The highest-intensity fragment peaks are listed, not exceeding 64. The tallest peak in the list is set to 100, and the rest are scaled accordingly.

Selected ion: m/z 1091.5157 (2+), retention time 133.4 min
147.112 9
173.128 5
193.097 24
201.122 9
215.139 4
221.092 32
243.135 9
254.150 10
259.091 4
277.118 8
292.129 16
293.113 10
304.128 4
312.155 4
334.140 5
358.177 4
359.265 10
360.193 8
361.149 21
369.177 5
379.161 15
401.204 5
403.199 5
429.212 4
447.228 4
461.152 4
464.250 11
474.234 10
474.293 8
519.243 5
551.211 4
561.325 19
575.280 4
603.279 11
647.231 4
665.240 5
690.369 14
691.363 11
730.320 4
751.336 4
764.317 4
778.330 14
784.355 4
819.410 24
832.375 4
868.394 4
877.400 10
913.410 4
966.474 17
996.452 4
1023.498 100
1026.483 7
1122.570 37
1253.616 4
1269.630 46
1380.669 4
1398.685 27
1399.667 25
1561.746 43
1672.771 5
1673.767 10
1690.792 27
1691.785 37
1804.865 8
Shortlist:
#1 GYASLEYEFVGFEESDLVK	near certain, 99%
Modified residues: none | Formula: C101H144N20O34 | Intensity explained: 78% | Protein: Elongation factor 4 (lepA, P60930) | Protein positions: 467-485
Peaks accounted for:
147.112: y1
173.128: int. SL-CO
193.097: a2
201.122: int. SL
215.139: int. LE-CO
221.092: b2
243.135: int. LE
259.091: int. EE
277.118: int. EF
292.129: b3
293.113: int. EY
334.140: int. GFE
359.265: y3
361.149: b4-H2O
379.161: b4
401.204: int. ASLE
461.152: int. EESD
474.234: b5-H2O
474.293: y4
561.325: y5
603.279: b6-H2O
690.369: y6
784.355: b7
819.410: y7
913.410: b8
966.474: y8
1023.498: y9
1122.570: y10
1269.630: y11
1380.669: y12-H2O
1398.685: y12
1561.746: y13
1672.771: y14-H2O
1673.767: y14-NH3
1690.792: y14
1691.785: y14 13C

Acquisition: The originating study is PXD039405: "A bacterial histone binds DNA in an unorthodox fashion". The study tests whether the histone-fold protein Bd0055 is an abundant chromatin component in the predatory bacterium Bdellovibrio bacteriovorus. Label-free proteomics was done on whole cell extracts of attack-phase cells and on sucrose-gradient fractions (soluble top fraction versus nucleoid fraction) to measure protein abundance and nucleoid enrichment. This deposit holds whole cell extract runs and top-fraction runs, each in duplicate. Sample details: organism: Bdellovibrio bacteriovorus; material: cells; extract: whole cell extract; method: Q Exactive, HCD, 120 min gradient. Proteins were digested with trypsin. Peptide fragmentation: HCD.